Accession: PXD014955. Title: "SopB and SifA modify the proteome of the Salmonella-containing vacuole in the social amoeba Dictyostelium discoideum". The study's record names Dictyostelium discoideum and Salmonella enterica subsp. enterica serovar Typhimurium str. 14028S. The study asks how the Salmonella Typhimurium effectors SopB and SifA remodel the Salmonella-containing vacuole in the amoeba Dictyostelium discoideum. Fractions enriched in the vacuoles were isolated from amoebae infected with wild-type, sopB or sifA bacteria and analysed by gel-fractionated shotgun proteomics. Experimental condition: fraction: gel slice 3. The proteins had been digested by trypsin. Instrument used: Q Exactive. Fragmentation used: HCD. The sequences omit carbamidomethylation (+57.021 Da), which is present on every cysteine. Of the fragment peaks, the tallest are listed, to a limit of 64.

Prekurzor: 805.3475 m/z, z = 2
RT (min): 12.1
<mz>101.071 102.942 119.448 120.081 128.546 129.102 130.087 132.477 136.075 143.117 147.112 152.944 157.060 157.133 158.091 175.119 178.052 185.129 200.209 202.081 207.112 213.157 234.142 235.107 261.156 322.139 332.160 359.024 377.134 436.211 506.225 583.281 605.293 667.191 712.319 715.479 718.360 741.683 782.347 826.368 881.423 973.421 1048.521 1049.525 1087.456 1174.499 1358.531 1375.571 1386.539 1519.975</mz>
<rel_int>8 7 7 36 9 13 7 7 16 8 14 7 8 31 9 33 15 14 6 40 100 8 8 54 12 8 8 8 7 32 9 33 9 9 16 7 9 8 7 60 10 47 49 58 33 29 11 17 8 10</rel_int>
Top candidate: SFSNSNFNEFSSSR
How sure: firm, 99%
PTMs: none
Chemical formula: C68H96N20O26
Monoisotopic mass: 1608.6805 Da
Precursor error: -0.0 ppm
Intensity explained: 53%
Bonds covered: 8 of 13
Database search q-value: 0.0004
From protein: Presporeless protein A (pslA, Q55FB8)
Species: Dictyostelium discoideum
Measured neutral mass: 1608.680 Da
Order not shown by the fragments: S1-F2, N4-N6
Peak labels: 120.08 = F immonium, 158.09 = y1-NH3, 175.12 = y1, 202.08 = SN internal, 207.11 = a2, 235.11 = b2, 322.14 = b3, 332.16 = y3-NH3, 436.21 = y4, 583.28 = y5, 712.32 = y6, 826.37 = y7, 973.42 = y8, 1174.50 = b10, 1375.57 = y12